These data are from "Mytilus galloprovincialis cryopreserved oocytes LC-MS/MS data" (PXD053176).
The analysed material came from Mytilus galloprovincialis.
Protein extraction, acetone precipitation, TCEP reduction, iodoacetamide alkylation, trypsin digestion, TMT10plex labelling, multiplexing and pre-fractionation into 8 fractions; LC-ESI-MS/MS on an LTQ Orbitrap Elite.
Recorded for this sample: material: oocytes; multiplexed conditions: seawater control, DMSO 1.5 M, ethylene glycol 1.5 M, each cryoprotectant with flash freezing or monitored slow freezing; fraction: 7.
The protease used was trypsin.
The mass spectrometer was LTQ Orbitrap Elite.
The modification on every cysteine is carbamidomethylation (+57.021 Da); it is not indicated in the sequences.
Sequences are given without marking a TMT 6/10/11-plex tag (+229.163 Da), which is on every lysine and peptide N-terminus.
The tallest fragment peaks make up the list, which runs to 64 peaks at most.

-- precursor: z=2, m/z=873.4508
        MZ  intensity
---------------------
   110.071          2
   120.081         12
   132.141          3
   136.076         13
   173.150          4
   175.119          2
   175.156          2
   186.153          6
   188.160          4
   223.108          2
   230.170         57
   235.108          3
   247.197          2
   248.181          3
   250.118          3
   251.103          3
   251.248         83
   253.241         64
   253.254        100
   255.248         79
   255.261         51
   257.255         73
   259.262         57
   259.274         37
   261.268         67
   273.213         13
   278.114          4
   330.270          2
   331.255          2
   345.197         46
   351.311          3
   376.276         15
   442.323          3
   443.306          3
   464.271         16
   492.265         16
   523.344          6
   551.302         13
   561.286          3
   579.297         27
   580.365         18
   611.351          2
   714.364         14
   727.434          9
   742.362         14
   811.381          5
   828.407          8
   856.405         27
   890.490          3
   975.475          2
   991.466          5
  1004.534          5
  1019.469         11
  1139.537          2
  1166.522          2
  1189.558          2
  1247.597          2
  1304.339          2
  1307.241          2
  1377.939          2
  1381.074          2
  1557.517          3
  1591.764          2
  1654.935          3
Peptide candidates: {"DFSYNYFGFK": 0.99}
PTMs: only the fixed ones; Formula: C80[13C]8H118N14[15N]2O21; Calculated mass: 1744.8867 Da; Error: +0.2 ppm; Share of listed intensity explained: 32%
Fragment ions: 120.081 = F immonium, 136.076 = Y immonium, 230.170 = whole tag, 345.197 = b(1), 376.276 = y(1), 464.271 = a(2), 492.265 = b(2), 523.344 = y(2), 551.302 = a(3), 561.286 = b(3)-H2O, 579.297 = b(3), 580.365 = y(3), 714.364 = a(4), 727.434 = y(4), 742.362 = b(4), 828.407 = a(5), 856.405 = b(5), 890.490 = y(5), 991.466 = a(6), 1004.534 = y(6), 1019.469 = b(6)